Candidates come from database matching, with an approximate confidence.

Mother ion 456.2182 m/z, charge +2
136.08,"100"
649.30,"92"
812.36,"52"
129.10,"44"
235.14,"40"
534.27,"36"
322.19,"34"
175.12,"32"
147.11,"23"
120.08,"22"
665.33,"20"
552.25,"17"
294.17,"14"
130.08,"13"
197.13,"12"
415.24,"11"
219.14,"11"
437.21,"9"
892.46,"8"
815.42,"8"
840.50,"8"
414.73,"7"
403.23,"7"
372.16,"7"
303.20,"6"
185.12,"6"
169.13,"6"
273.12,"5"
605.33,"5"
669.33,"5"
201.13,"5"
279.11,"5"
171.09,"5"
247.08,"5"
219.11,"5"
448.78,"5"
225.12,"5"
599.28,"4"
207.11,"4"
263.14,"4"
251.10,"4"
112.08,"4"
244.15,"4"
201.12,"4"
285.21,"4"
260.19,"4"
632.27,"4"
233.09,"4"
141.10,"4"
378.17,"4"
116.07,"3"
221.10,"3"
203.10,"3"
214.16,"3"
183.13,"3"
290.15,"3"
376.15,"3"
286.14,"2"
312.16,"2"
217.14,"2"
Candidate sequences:
  VYDMIDR (99%)
PTMs: none
Monoisotopic mass: 910.4219 Da
Precursor error: -0.0 ppm
Share of listed intensity explained: 50%
Bond coverage: 6 of 6
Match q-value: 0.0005
Neutral mass: 910.422 Da
Residues whose order the peaks leave open: none
Explained peaks:
y1 +R	175.12
y2 +D	290.15
y3 +I	403.23
y4 +M	534.27
y5 +D	649.30
y6 +Y	812.36
b2 +VY	263.14
b3 +D	378.17
y2-NH3	273.12
y5-NH3	632.27
a2	235.14
int. DM	247.08
imm(Y)	136.08

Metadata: Enzymatic digestion was performed using trypsin.